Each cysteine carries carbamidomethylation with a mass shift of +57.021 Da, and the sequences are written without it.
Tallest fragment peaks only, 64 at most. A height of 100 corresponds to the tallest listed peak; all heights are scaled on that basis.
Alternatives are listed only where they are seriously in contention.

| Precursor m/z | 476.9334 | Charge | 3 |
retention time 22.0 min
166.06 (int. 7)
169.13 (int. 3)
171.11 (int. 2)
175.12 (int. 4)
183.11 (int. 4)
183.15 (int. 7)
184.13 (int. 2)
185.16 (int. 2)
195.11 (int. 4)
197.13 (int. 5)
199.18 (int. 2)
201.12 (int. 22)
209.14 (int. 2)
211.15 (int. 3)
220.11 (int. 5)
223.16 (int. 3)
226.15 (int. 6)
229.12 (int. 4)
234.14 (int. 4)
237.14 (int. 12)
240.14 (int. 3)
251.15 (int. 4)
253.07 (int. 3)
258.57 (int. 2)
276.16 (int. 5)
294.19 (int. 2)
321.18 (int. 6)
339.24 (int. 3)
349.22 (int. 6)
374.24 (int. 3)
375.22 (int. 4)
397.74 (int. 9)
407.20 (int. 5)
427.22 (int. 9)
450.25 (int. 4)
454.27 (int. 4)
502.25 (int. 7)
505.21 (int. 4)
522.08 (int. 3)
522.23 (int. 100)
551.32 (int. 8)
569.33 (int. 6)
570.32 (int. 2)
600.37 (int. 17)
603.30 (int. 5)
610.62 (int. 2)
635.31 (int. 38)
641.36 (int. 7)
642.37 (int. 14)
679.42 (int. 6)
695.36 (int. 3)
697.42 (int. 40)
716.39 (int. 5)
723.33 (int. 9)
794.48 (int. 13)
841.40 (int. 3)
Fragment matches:
y3	375.22
y5	600.37
y6	697.42
y6(2+)	349.22
y7	794.48
y7(2+)	397.74
b3	407.20
b4	522.23
b5	635.31
y6-H2O	679.42
b4-NH3	505.21
int. IP-CO	183.15
int. PP	195.11
int. DI-CO	201.12
int. IP	211.15
int. PK	226.15
int. DI	229.12
int. PKL	339.24
int. PKLD	454.27
int. PPKLD	551.32
Potential peptides:
  RSYDIPPPKLDK	0.99
PTMs: none; Calculated mass: 1427.7773 Da; Intensity explained: 65%; Backbone bonds with an ion: 6 of 11; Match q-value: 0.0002; Neutral mass: 1427.778 Da; Residues whose order the peaks leave open: R1-Y3, P8-K9, L10-K12

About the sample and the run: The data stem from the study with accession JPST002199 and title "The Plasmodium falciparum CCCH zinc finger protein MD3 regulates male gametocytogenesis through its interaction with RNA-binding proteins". The protein sample was treated with trypsin for digestion. Tandem mass spectra were obtained by HCD.